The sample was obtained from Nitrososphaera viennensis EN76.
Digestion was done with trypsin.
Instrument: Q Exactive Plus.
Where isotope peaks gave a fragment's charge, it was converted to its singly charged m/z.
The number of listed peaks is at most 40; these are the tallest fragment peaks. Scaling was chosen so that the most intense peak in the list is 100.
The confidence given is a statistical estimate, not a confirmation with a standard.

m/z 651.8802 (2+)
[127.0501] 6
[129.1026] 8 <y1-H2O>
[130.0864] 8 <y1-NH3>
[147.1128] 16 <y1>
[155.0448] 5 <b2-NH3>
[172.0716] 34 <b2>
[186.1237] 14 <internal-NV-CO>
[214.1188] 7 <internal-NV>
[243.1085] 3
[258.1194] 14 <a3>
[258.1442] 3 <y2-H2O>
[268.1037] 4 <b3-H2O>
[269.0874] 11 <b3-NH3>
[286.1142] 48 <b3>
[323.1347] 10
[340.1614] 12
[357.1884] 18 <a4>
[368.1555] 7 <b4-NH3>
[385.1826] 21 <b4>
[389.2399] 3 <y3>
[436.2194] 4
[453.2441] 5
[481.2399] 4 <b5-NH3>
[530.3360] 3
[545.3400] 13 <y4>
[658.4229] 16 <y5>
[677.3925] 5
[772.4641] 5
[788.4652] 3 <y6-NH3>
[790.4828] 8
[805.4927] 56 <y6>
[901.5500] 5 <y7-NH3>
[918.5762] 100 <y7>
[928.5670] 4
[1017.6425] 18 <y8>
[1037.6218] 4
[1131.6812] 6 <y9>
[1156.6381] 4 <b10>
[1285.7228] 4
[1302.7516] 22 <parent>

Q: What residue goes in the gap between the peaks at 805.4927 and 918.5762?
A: The peaks are 113.0835 apart, matching leucine or isoleucine (L/I) with residue mass 113.0841.

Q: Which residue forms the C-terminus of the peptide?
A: K (lysine).

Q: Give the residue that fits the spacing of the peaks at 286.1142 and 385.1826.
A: Difference 99.0684, in line with valine (V) (residue mass 99.0684).

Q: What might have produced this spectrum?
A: GNNVLFIRLEK
Estimated confidence: secure, 99%

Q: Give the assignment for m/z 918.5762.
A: Ion: y7. m/z: 918.5762. Corresponds to the last 7 residues (LFIRLEK), charge 1+.

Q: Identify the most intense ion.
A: The m/z 918.5762 peak is y7, meaning the last 7 residues (LFIRLEK), charge 1+.

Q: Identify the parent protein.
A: Putative snRNP Sm-like protein (NVIE_004300, A0A060HGZ8), residues 71 to 81.

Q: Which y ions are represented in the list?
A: y1, y3, y4, y5, y6, y7, y8 and y9.